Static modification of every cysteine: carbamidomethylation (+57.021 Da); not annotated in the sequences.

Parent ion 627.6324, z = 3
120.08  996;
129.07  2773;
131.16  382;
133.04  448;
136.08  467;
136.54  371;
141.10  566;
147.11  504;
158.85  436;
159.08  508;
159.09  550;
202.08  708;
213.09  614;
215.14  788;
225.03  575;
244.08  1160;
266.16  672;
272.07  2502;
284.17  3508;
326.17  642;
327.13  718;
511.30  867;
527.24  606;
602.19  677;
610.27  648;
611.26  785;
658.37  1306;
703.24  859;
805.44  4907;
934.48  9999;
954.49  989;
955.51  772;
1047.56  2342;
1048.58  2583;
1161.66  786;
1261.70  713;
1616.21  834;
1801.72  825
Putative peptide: ECSNETLLEFFNIHK
Reliability: 0.99
Lower-ranked matches: none
Modifications: only the fixed ones
Molecular formula: C83H125N21O27S
Explained intensity: 63%
Bonds covered: 8 of 14
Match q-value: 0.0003
Protein match: Protein virilizer (LOC113498227, A0A7E5W057)
Position in protein: 926-940
Species: Trichoplusia ni
Measured neutral mass: 1879.875 Da
Residues whose order the peaks leave open: E1-E5, T6-L7, N12-I13
Peak assignments:
120.08 → imm(F)
133.04 → imm(C(cam))
147.11 → y1+
202.08 → int SN
215.14 → int TL
266.16 → y2-H2O+
272.07 → b2-H2O+
284.17 → y2+
511.30 → y4+
602.19 → b5-H2O+
658.37 → y5+
703.24 → b6-H2O+
805.44 → y6+
934.48 → y7+
1047.56 → y8+
1261.70 → y10+

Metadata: The study's record names Spodoptera frugiperda and Trichoplusia ni. Recorded for this sample: strain: High Five; material: cells; extract: tryptic peptides, high pH reversed-phase prefractionated; method: MaxQuant Andromeda peak list, HCD FTMS. Protease for the digest: trypsin. The software merged each recognised isotope cluster into one peak at charge 1.